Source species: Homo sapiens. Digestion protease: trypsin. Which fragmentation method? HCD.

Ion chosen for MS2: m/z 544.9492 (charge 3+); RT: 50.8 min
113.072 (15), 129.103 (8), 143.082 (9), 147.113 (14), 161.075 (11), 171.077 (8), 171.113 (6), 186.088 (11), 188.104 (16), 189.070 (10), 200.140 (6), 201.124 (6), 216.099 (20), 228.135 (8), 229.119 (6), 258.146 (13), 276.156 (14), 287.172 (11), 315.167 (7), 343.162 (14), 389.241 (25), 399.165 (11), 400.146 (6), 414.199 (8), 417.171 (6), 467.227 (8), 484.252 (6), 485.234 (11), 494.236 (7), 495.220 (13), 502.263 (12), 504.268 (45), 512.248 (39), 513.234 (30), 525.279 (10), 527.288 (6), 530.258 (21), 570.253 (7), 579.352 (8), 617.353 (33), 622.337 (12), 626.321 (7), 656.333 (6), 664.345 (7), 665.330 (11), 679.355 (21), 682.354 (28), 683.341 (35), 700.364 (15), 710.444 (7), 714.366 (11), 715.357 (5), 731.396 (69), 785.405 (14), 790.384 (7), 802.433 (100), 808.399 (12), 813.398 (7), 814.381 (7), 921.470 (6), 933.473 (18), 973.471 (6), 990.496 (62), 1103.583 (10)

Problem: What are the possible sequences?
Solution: NTGSGLLGMANIDLEK (very high, 99%)

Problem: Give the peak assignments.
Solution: y1 +K (147.113) | y2 +E (276.156) | y3 +L (389.241) | y4 +D (504.268) | y5 +I (617.353) | y6 +N (731.396) | y7 +A (802.433) | y8 +M (933.473) | y9 +G (990.496) | y10 +L (1103.583) | b2 +NT (216.099) | b5 +GSG (417.171) | b6 +L (530.258) | b8 +LG (700.364) | y1-H2O (129.103) | y2-H2O (258.146) | y6-NH3 (714.366) | y7-NH3 (785.405) | y9-NH3 (973.471) | b5-H2O (399.165) | b5-NH3 (400.146) | b6-H2O (512.248) | b6-NH3 (513.234) | b7-NH3 (626.321) | b8-H2O (682.354) | b8-NH3 (683.341) | b9-H2O (813.398) | b9-NH3 (814.381) | a2 (188.104) | a6 (502.263) | GM-CO internal (161.075) | GL internal (171.113) | AN internal (186.088) | GM internal (189.070) | NI-CO internal (200.140) | ID-CO internal (201.124) | NI internal (228.135) | ID internal (229.119) | GSGL internal (315.167) | NID internal (343.162) | ANID internal (414.199)

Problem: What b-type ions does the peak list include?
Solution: b2, b5, b6 and b8.

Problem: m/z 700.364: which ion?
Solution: m/z 700.364, ion b8, the first 8 residues (NTGSGLLG), charge 1+.

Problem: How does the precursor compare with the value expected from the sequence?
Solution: A theoretical m/z of 544.9469 puts the error at +4.2 ppm.

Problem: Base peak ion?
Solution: The ion at m/z 802.433 is y7, corresponding to the last 7 residues (ANIDLEK), charge 1+.